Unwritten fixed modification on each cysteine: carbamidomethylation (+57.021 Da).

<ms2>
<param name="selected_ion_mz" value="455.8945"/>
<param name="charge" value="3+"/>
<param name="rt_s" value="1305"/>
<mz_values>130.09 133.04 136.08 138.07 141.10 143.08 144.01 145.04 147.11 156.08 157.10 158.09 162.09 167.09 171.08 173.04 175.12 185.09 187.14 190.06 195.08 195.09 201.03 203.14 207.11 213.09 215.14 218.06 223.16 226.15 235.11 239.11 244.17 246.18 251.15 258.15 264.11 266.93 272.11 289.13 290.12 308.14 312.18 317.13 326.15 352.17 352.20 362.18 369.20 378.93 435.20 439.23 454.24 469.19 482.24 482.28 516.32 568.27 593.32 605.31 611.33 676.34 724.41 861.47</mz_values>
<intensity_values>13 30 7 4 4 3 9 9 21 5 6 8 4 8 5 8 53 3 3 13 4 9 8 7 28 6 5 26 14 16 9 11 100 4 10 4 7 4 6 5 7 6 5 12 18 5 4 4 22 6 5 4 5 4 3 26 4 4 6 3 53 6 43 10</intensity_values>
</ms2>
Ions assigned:
* 175.12 = y1
* 312.18 = y2
* 369.20 = y3
* 482.28 = y4
* 611.33 = y5
* 724.41 = y6
* 861.47 = y7
* 218.06 = b2
* 317.13 = b3
* 158.09 = y1-NH3
* 352.17 = y3-NH3
* 593.32 = y5-H2O
* 133.04 = a1
* 190.06 = a2
* 289.13 = a3
* 157.10 = internal GV
* 167.09 = internal GH-CO
* 195.09 = internal GH
* 223.16 = internal HI-CO
* 239.11 = internal TH
* 251.15 = internal HI
* 308.14 = internal STH-H2O
* 326.15 = internal STH
* 352.20 = internal THI
* 439.23 = internal STHI
Peptide call: CGVSTHIEIGHR (prob. 0.99)
PTMs: only the fixed ones | Precursor mass error: -0.2 ppm | Share of listed intensity explained: 53% | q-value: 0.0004 | Source protein: Phosphatidylinositol-glycan-specific phospholipase D (GPLD1, A0A3Q2LG05) | Protein positions: 28-39 | Species: Equus caballus | Neutral mass: 1364.662 Da | Cleavage: one end was not made by the enzyme | Residues the ladder does not order: C1-G2, S4-T5

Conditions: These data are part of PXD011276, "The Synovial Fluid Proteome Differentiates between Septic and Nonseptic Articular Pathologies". Organism(s): Equus caballus. Proteins were subjected to digestion with trypsin. Instrument | Q Exactive.